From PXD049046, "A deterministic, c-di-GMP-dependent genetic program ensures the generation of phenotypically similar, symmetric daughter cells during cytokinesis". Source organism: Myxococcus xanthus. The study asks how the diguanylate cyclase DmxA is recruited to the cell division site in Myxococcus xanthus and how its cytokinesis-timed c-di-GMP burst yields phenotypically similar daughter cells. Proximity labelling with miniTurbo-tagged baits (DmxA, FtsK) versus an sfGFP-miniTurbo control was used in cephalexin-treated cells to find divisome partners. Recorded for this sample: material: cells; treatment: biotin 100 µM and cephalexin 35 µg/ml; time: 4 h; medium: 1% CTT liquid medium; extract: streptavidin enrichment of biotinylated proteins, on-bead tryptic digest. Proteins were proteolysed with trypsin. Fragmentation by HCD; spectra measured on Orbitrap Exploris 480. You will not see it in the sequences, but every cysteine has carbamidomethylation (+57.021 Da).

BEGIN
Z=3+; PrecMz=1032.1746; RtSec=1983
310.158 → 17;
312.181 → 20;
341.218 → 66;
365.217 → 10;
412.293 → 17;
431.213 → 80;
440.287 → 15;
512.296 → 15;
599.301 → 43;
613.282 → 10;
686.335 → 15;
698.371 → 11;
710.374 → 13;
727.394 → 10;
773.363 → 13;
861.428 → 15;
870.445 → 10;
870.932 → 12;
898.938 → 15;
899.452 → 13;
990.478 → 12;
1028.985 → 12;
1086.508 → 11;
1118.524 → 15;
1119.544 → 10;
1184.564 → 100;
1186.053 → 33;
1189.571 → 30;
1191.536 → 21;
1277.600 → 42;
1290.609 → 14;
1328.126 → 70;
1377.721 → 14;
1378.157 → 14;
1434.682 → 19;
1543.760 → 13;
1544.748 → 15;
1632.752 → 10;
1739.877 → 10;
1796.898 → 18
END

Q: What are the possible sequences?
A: ILNVTGEPVDEMGPVK[Biotin]AQEYWSIHR (0.90)

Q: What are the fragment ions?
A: 312.181 = y2, 512.296 = y4, 698.371 = y5, 861.428 = y6, 990.478 = y7, 1118.524 = y8, 1189.571 = y9, 1543.760 = y10, 1739.877 = y12, 870.445 = y12 2+, 1796.898 = y13, 898.938 = y13 2+, 1028.985 = y15 2+, 1086.508 = y16 2+, 1184.564 = y18 2+, 1277.600 = y20 2+, 1328.126 = y21 2+, 1434.682 = y23 2+, 341.218 = b3, 440.287 = b4, 727.394 = b7, 710.374 = b7-NH3, 412.293 = a4

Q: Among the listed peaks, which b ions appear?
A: b3, b4 and b7.

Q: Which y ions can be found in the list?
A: y2, y4, y5, y6, y7, y8, y9, y10, y12, y13, y15, y16, y18, y20, y21 and y23.

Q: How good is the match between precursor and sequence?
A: The calculated value is m/z 1032.1757, and the resulting error is -1.0 ppm.

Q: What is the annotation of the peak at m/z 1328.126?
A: The ion observed at m/z 1328.126 is y21 2+. It represents the last 21 residues (TGEPVDEMGPVKAQEYWSIHR), charge 2+.